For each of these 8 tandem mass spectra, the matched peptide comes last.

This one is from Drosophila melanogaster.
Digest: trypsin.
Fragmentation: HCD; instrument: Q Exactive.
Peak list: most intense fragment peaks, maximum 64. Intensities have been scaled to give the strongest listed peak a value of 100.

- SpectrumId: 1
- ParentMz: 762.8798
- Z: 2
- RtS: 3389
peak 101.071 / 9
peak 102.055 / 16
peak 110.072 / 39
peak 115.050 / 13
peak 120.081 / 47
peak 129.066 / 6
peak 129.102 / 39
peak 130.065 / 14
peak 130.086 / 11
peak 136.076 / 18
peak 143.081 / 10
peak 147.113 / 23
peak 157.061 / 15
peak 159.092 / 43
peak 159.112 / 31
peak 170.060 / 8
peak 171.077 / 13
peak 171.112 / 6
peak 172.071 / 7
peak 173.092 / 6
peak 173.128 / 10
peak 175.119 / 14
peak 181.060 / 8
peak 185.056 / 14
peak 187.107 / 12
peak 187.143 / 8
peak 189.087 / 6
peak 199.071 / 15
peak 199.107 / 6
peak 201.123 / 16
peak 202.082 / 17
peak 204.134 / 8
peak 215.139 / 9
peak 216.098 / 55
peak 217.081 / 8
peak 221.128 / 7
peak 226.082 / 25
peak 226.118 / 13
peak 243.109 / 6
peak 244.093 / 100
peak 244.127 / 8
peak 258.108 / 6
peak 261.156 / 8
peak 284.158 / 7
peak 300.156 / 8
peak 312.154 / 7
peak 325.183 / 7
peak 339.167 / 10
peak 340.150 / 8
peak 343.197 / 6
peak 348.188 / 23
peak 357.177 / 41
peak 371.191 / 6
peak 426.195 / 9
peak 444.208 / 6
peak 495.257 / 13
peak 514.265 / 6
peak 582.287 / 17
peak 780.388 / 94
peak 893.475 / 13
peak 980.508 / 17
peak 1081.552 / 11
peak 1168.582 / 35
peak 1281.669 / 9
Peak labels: 102.06: E immonium; 115.05: GG internal; 120.08: F immonium; 129.10: y1-H2O; 130.09: y1-NH3; 147.11: y1; 171.08: ST-H2O internal; 171.11: PT-CO internal; 173.13: IS-CO internal; 187.11: y2-NH3; 189.09: ST internal; 199.11: PT internal; 201.12: IS internal; 202.08: SGG internal; 204.13: y2; 216.10: a2; 226.08: b2-H2O; 244.09: b2; 244.13: y3-NH3; 261.16: y3; 339.17: b3-H2O; 340.15: b3-NH3; 348.19: y4; 357.18: b3; 426.20: b4-H2O; 444.21: b4; 495.26: y5; 582.29: y6; 780.39: y8; 893.48: y9; 980.51: y10; 1081.55: y11; 1168.58: y12; 1281.67: y13
Call: NEISTSLPTSFSGGK
Est. probability: 0.99
Chemical formula: C65H105N17O25
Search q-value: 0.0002
Species: Drosophila melanogaster

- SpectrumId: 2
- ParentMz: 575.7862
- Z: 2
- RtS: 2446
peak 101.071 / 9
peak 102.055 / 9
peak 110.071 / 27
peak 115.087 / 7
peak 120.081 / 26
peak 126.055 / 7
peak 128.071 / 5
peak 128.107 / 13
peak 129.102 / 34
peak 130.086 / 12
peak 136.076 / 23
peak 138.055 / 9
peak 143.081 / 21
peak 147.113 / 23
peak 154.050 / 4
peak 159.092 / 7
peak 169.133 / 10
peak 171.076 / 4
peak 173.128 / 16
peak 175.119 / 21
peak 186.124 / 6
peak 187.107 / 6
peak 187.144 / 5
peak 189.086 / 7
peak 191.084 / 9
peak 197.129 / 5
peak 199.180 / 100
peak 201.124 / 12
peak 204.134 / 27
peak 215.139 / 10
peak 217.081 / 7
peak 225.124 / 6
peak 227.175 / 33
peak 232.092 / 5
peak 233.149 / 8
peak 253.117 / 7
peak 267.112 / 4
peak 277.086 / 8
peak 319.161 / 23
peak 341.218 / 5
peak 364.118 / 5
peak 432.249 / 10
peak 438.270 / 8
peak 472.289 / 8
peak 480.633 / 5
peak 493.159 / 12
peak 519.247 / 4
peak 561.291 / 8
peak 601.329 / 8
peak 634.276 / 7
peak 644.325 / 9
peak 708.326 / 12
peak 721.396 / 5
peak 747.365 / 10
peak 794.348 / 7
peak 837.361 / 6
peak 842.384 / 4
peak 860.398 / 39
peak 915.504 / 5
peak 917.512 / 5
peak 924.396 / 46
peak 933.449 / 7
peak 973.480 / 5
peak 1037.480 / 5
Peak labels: 102.06: E immonium; 129.10: y1-H2O; 130.09: y1-NH3; 147.11: y1; 186.12: y2-H2O; 187.11: y2-NH3; 199.18: a2; 204.13: y2; 227.18: b2; 319.16: y3; 364.12: SEM[Oxidation] internal; 432.25: y4; 493.16: SEM[Oxidation]E internal; 519.25: y9^2; 561.29: y5; 644.33: y6-CH4SO; 708.33: y6; 837.36: y7; 860.40: y8-CH4SO; 924.40: y8; 973.48: y9-CH4SO; 1037.48: y9
Call: LLSEM[Oxidation]EIDGK
Est. probability: 0.99
Chemical formula: C48H83N11O19S
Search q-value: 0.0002
Species: Drosophila melanogaster

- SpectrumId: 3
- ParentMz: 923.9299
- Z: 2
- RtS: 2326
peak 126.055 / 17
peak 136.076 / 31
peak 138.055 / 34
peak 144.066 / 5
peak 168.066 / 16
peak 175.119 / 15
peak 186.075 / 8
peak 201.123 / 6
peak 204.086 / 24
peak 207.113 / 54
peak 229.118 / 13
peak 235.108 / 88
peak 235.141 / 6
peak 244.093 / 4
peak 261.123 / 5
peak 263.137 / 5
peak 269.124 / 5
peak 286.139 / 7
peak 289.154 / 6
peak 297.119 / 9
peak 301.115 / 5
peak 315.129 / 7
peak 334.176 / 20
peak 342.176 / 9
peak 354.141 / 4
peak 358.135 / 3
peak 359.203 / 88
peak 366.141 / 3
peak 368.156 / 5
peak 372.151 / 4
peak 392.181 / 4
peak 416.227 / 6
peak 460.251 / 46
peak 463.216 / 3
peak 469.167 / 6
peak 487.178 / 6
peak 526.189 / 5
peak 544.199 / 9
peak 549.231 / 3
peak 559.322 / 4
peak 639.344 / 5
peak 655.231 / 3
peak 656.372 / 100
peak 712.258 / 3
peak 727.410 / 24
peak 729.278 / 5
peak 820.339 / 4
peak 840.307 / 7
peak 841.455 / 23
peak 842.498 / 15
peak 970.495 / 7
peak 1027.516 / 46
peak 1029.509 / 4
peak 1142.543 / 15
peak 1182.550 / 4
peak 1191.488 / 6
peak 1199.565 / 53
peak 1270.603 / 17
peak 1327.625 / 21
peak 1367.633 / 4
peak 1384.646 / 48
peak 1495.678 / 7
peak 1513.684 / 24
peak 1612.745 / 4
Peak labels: 136.08: Y immonium; 175.12: y1; 201.12: VT internal; 207.11: a2; 229.12: VE internal; 235.11: b2; 244.09: EN internal; 263.14: YV internal; 286.14: VEG internal; 297.12: ENA-H2O internal; 301.12: GEN internal; 315.13: ENA internal; 334.18: b3; 342.18: y3-NH3; 359.20: y3; 372.15: GENA internal; 392.18: YVE internal; 460.25: y4; 463.22: b4; 559.32: y5; 639.34: y6-NH3; 656.37: y6; 727.41: y7; 820.34: b9; 841.46: y8; 970.50: y9; 1027.52: y10; 1142.54: y11; 1191.49: b13; 1199.57: y12; 1270.60: y13; 1327.63: y14; 1384.65: y15; 1495.68: y16-H2O; 1513.68: y16; 1612.75: y17
Call: AYVEGGAGDGENAPVTPSR
Est. probability: 0.99
Chemical formula: C77H119N23O30
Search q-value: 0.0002

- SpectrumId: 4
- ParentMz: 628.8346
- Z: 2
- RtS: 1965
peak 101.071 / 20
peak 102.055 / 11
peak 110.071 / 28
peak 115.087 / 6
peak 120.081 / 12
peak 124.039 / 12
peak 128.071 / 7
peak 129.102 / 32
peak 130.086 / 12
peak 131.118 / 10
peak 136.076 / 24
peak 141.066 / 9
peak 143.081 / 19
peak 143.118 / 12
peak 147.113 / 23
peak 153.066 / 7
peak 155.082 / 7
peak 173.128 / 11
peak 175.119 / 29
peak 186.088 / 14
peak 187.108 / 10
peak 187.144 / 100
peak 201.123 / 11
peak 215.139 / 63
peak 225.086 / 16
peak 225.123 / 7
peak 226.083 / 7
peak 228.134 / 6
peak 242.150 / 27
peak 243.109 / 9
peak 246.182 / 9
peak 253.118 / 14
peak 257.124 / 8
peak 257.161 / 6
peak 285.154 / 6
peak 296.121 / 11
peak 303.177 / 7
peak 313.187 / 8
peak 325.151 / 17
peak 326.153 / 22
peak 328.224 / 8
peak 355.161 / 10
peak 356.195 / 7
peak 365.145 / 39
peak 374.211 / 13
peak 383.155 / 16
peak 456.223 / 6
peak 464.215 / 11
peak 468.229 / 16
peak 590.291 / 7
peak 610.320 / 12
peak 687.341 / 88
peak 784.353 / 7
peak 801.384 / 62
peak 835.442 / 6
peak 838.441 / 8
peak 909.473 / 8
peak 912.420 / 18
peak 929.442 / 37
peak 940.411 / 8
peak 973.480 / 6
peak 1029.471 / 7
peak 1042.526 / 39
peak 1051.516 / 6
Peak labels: 101.07: Q immonium; 102.06: E immonium; 175.12: y1; 187.14: a2; 215.14: b2; 242.15: IQ internal; 243.11: QN internal; 303.18: y2; 328.22: b3; 356.20: IQN internal; 374.21: y3; 456.22: y8-H2O^2; 590.29: y5; 687.34: y6; 784.35: y7-NH3; 801.38: y7; 912.42: y8-NH3; 929.44: y8; 1042.53: y9
Call: TIIQNPSEAQR
Est. probability: 0.99
Chemical formula: C52H89N17O19
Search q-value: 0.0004

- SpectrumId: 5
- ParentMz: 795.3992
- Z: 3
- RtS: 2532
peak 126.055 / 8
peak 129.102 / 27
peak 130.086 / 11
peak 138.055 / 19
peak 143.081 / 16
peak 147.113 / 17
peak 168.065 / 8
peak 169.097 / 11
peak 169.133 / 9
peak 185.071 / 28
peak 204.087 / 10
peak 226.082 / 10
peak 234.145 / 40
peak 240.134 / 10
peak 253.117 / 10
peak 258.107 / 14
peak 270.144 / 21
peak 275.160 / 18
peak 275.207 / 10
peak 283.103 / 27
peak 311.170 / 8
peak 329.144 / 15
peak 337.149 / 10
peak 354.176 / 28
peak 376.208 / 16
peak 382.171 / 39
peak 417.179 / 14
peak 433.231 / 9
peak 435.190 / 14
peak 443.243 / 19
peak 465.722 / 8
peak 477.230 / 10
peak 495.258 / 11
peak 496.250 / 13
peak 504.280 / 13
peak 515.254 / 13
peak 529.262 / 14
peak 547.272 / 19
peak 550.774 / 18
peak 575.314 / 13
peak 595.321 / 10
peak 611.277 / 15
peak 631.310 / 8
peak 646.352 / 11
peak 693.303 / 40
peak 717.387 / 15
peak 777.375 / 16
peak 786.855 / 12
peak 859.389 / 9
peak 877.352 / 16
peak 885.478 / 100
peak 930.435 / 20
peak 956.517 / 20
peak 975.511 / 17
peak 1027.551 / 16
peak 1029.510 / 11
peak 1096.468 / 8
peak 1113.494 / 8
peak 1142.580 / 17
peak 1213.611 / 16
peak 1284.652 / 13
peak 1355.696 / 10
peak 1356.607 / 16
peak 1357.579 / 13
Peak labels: 129.10: y1-H2O; 130.09: y1-NH3; 147.11: y1; 240.13: AAP internal; 258.11: AAD internal; 270.14: b3-H2O; 275.21: y2; 311.17: PVGG internal; 329.14: AAAD internal; 417.18: b4-H2O; 435.19: b4; 443.24: y10^2; 504.28: y5; 575.31: y6; 631.31: b6; 646.35: y7; 717.39: y8; 859.39: b10; 885.48: y10; 930.44: b11; 956.52: y11; 975.51: y24^2; 1027.55: y12; 1029.51: b12; 1142.58: y13; 1213.61: y14; 1284.65: y15; 1355.70: y16
Call: LSSM[Oxidation]PVGGGGAVAAADAAPAAAAGGDKK
Est. probability: 0.99
Chemical formula: C99H166N30O36S
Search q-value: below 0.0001

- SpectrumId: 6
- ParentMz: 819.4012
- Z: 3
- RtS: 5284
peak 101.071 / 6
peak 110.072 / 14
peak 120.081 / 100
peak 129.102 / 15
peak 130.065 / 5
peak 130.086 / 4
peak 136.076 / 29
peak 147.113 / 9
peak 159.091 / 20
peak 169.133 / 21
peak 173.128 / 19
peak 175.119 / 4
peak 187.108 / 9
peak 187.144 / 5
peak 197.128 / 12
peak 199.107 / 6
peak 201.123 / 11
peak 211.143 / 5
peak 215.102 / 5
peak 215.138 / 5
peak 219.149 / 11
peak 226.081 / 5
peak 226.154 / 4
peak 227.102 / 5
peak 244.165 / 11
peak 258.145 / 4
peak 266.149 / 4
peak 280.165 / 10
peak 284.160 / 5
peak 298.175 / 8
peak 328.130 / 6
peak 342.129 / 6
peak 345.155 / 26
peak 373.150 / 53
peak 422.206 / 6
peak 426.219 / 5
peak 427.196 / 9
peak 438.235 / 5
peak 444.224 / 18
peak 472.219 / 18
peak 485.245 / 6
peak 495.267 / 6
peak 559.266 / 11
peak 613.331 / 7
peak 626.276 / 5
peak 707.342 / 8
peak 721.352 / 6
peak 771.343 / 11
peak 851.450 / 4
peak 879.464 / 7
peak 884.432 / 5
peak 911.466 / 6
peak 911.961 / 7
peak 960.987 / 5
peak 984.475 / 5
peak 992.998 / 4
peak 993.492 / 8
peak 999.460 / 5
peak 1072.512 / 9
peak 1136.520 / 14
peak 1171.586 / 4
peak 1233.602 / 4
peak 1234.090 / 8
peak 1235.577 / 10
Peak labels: 101.07: Q immonium; 110.07: H immonium; 120.08: F immonium; 129.10: y1-H2O; 130.09: y1-NH3; 136.08: Y immonium; 147.11: y1; 187.14: TL-CO internal; 197.13: TL-H2O internal; 211.14: LP internal; 215.14: TL internal; 226.08: b2; 258.15: y2-NH3; 345.16: a3; 373.15: b3; 422.21: y3; 444.22: a4; 472.22: b4; 495.27: y4-CH4SO; 559.27: y4; 707.34: y6-CH4SO; 771.34: y6; 879.46: y16-CH4SO^2; 884.43: y7; 911.47: y16^2; 911.96: y16^2 isotope; 984.48: y17-NH3^2; 993.00: y17^2; 993.49: y17^2 isotope; 999.46: y8; 1072.51: y9-CH4SO; 1136.52: y9; 1171.59: y10-CH4SO; 1235.58: y10
Call: [Gln->pyro-Glu]-QNFVYSATLTLVHDLPDHM[Oxidation]QK
Est. probability: 0.99
Chemical formula: C110H166N28O34S
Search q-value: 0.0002
Species: Drosophila melanogaster

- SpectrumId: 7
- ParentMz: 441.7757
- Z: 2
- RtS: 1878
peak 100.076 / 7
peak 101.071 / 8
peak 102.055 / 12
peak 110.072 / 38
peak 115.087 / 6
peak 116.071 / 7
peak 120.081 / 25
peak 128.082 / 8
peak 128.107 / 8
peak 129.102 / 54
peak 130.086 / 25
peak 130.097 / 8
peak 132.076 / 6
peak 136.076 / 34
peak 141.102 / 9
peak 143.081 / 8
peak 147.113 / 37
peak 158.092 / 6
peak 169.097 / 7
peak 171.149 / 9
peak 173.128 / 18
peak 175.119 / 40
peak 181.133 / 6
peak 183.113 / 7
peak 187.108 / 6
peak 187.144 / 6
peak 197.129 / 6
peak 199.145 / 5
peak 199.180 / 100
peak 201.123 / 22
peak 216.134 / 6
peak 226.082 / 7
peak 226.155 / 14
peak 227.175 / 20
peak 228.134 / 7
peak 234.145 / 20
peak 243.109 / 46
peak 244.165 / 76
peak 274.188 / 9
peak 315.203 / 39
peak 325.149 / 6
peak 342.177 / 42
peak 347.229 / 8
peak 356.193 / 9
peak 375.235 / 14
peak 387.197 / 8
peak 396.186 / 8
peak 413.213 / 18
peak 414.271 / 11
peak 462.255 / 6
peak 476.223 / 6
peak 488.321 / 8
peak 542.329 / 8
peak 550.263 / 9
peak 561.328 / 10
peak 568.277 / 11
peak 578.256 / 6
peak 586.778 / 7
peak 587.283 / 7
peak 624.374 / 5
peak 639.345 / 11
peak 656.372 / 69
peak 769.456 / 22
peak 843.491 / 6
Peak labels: 101.07: Q immonium; 129.10: y1-H2O; 130.09: y1-NH3; 147.11: y1; 199.18: a2; 226.16: y2-H2O; 227.18: b2; 244.17: y2; 315.20: y3; 342.18: NQV internal; 356.19: LNQ internal; 413.21: NQVA internal; 414.27: y4; 542.33: y5; 639.35: y6-NH3; 656.37: y6; 769.46: y7
Call: LLNQVAPK
Est. probability: 0.99
Chemical formula: C40H71N11O11
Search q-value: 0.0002
Species: Drosophila melanogaster

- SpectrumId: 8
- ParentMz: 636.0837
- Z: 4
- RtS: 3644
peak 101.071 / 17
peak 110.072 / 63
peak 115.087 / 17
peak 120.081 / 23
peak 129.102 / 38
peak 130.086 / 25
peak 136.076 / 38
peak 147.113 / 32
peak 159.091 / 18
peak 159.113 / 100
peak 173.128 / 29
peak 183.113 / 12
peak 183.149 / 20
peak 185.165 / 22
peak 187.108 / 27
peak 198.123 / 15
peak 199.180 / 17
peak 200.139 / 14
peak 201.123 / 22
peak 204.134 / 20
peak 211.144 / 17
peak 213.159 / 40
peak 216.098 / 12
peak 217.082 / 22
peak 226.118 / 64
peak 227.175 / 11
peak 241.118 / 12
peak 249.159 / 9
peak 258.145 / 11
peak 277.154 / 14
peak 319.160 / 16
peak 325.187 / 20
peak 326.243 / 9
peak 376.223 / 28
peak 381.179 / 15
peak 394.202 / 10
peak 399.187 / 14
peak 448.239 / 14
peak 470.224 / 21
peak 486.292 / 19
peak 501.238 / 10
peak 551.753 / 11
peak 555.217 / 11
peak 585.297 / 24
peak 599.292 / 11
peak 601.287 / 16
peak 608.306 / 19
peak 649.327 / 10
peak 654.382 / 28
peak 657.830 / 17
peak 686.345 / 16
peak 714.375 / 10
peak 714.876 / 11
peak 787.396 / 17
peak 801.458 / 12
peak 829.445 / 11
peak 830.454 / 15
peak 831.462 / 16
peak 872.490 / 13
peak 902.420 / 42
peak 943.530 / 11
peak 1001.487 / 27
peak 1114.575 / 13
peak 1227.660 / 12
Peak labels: 101.07: Q immonium; 110.07: H immonium; 129.10: y1-H2O; 130.09: y1-NH3; 136.08: Y immonium; 147.11: y1; 183.15: a2; 211.14: b2; 325.19: PQV internal; 326.24: VLL internal; 394.20: y7^2; 448.24: y4; 585.30: y5; 599.29: b11-H2O^2; 657.83: b12^2; 686.35: y6; 714.38: b13^2; 714.88: b13^2 isotope; 787.40: y7; 902.42: y8; 1001.49: y9; 1114.58: y10; 1227.66: y11
Call: IPQVTMGYSHTVLLVDTTHEATK
Est. probability: 0.99
Chemical formula: C112H181N29O36S
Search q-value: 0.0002
Species: Drosophila melanogaster